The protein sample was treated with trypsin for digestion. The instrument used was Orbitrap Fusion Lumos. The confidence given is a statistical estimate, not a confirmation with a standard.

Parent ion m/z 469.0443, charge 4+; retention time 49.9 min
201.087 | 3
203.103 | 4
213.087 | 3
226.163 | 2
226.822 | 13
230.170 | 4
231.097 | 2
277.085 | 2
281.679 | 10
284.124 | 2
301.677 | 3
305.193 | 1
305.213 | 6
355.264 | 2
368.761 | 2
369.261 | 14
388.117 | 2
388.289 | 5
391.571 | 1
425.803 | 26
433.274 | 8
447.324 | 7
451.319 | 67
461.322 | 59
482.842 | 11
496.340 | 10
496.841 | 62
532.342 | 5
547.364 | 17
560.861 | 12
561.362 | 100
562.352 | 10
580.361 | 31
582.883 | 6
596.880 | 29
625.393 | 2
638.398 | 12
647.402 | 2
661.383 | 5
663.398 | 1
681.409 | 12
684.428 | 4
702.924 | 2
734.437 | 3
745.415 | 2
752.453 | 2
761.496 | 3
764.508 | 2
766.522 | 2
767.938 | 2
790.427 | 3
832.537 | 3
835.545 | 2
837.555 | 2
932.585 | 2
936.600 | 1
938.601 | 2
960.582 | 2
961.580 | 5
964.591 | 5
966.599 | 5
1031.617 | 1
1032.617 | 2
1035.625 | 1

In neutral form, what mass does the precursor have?
1872.148 Da, i.e. (m/z − 1.00728) × 4.

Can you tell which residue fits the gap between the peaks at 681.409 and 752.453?
The two peaks differ by 71.044; this matches alanine (A), residue mass 71.037.

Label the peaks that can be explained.
561.362 is b5++, 451.319 is y1, 496.841 is b4++, 461.322 is b3++, 580.361 is y2, 596.880 is b6++, 425.803 is b2++, 369.261 is b1++, 638.398 is b7-H2O++, 681.409 is y3, 562.352 is y2-H2O, 281.679 is y2-H2O++, 305.213 is intact tag, 203.103 is int TE-CO, 213.087 is int TE-H2O, 201.087 is int AE, 734.437 is y4-H2O, 231.097 is int TE, 647.402 is b7++, 702.924 is b8-H2O++, 752.453 is y4, 226.163 is y1++, 663.398 is y3-H2O

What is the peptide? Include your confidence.
1. [TMTpro]-K[TMTpro]LAAEATEK[TMTpro] (99%)

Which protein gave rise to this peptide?
Large ribosomal subunit protein bL9 (rplI, Q6MRP1), residues 34 to 42.

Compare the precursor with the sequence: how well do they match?
A theoretical m/z of 469.0448 puts the error at -1.1 ppm.